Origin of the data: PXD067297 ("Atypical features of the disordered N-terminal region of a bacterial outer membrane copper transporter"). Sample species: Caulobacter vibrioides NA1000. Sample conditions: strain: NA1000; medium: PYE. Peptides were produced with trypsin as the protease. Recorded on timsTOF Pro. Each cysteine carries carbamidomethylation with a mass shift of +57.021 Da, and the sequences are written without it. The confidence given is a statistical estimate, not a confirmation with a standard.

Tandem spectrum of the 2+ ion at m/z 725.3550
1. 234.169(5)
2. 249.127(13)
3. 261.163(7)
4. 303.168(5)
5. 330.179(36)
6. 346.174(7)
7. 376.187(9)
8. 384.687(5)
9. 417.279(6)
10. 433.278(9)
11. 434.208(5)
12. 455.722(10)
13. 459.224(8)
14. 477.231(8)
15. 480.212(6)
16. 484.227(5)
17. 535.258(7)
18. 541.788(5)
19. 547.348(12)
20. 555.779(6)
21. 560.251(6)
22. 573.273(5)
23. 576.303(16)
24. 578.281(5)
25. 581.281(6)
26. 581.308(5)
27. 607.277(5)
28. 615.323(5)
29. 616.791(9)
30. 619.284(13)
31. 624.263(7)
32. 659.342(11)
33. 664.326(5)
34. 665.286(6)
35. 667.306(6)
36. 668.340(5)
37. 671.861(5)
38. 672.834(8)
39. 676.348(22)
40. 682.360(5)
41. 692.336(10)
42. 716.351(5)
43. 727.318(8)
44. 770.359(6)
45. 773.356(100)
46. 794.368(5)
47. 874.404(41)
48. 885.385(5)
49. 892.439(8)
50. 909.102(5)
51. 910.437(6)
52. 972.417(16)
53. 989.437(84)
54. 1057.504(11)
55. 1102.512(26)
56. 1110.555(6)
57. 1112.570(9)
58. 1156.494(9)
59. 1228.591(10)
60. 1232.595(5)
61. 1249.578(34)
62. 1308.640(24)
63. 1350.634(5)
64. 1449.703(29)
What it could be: {"VTFLDTPGHAAFSS": "firm, 99%"}
PTMs: none
Formula: C66H96N16O21
Precursor error: +1.3 ppm
Explained intensity: 56%
Protein match: Translation initiation factor IF-2 (infB, Q9AC25)
Residues: 557-570
Organism: Caulobacter vibrioides
Cleavage: one end was not made by the enzyme
Residues whose order the peaks leave open: P7-G8, H9-A11, F12-S13
Fragment assignments:
m/z 773.356: y8
m/z 989.437: y10
m/z 874.404: y9
m/z 330.179: b3-H2O
m/z 1249.578: y12
m/z 1449.703: precursor
m/z 1102.512: y11
m/z 576.303: b5
m/z 619.284: y6
m/z 659.342: b6-H2O
m/z 376.187: internal-FLD
m/z 672.834: b13²⁺
m/z 477.231: internal-TFLD
m/z 581.281: internal-PGHAAF
m/z 555.779: b11²⁺
m/z 1110.555: b11
m/z 1350.634: y13
m/z 716.351: precursor-H2O²⁺